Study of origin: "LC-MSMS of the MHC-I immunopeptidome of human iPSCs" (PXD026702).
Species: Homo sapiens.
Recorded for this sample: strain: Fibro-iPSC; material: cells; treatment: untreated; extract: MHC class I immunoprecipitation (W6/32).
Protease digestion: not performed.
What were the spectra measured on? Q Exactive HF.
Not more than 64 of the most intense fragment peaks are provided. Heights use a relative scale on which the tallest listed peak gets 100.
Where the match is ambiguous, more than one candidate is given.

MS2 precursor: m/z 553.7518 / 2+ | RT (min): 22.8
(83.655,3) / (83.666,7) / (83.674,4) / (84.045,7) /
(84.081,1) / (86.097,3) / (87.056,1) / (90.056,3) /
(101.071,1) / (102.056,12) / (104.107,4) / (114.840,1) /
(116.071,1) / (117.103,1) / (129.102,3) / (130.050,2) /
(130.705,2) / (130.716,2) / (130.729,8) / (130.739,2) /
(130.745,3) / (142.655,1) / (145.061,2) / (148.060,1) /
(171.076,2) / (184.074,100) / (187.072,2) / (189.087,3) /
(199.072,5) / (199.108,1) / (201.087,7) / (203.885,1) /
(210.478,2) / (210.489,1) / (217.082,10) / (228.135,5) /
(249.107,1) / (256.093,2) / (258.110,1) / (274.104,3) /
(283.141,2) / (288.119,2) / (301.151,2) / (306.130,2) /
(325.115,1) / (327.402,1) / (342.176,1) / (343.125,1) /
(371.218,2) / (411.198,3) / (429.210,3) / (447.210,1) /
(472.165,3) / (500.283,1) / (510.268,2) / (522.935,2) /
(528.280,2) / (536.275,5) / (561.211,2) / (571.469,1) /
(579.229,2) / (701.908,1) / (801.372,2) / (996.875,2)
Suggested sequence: VQNSVSGESEA
Estimated confidence: very likely
PTMs: none | Calculated mass: 1105.4887 Da | Precursor error: +0.3 ppm | Explained intensity: 21% | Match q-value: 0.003 | Neutral mass: 1105.489 Da | Residues whose order the peaks leave open: V1-Q2, S6-E8, S9-E10
Identified fragments:
(83.655,3) n/a / (83.666,7) n/a / (83.674,4) n/a / (84.045,7) Imm-E-H2O /
(84.081,1) n/a / (86.097,3) n/a / (87.056,1) Imm-N / (90.056,3) y1 /
(101.071,1) Imm-Q / (102.056,12) Imm-E / (104.107,4) n/a / (114.840,1) n/a /
(116.071,1) n/a / (117.103,1) n/a / (129.102,3) n/a / (130.050,2) n/a /
(130.705,2) n/a / (130.716,2) n/a / (130.729,8) n/a / (130.739,2) n/a /
(130.745,3) n/a / (142.655,1) n/a / (145.061,2) n/a / (148.060,1) n/a /
(171.076,2) n/a / (184.074,100) n/a / (187.072,2) n/a / (189.087,3) n/a /
(199.072,5) n/a / (199.108,1) n/a / (201.087,7) y2-H2O / (203.885,1) n/a /
(210.478,2) n/a / (210.489,1) n/a / (217.082,10) n/a / (228.135,5) b2 /
(249.107,1) n/a / (256.093,2) n/a / (258.110,1) n/a / (274.104,3) n/a /
(283.141,2) n/a / (288.119,2) y3-H2O / (301.151,2) n/a / (306.130,2) y3 /
(325.115,1) n/a / (327.402,1) n/a / (342.176,1) b3 / (343.125,1) n/a /
(371.218,2) n/a / (411.198,3) b4-H2O / (429.210,3) b4 / (447.210,1) n/a /
(472.165,3) n/a / (500.283,1) a5 / (510.268,2) b5-H2O / (522.935,2) n/a /
(528.280,2) b5 / (536.275,5) n/a / (561.211,2) y6-H2O / (571.469,1) n/a /
(579.229,2) y6 / (701.908,1) n/a / (801.372,2) b8 / (996.875,2) n/a